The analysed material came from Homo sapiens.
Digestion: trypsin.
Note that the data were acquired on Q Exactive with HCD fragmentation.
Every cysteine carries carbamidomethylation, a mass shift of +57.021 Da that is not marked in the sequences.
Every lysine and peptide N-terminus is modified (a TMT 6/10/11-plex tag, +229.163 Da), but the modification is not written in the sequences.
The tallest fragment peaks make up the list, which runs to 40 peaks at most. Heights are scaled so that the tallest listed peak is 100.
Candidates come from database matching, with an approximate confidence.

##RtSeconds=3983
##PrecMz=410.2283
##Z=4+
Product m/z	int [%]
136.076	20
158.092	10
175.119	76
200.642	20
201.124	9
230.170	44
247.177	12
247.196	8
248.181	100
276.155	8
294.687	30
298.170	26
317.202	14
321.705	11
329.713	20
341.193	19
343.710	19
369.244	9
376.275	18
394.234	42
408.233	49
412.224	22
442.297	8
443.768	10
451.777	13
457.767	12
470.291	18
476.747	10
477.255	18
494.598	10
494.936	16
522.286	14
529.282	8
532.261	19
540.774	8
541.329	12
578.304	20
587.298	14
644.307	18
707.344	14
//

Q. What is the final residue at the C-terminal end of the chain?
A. Residue: arginine (R).

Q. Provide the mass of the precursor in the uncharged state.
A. Neutral mass = 4 × (m/z − 1.00728) = 1636.884 Da.

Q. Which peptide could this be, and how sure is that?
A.
- RTAQEVETYRR [0.99]

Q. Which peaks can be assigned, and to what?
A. 136.076 immonium Y; 158.092 y_1-NH3; 175.119 y_1; 230.170 tag ion; 298.170 y_4²⁺; 343.710 b_4²⁺; 408.233 b_5²⁺; 412.224 y_6²⁺; 457.767 b_6²⁺; 470.291 b_2-NH3; 476.747 y_7²⁺; 477.255 y_3-NH3; 522.286 b_7²⁺; 532.261 y_8-NH3²⁺; 540.774 y_8²⁺; 541.329 b_3-NH3; 578.304 y_4-NH3; 707.344 y_5-NH3

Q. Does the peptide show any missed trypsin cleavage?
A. It contains 2, located after R1 and R10.

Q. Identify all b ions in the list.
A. b4, b5, b6 and b7.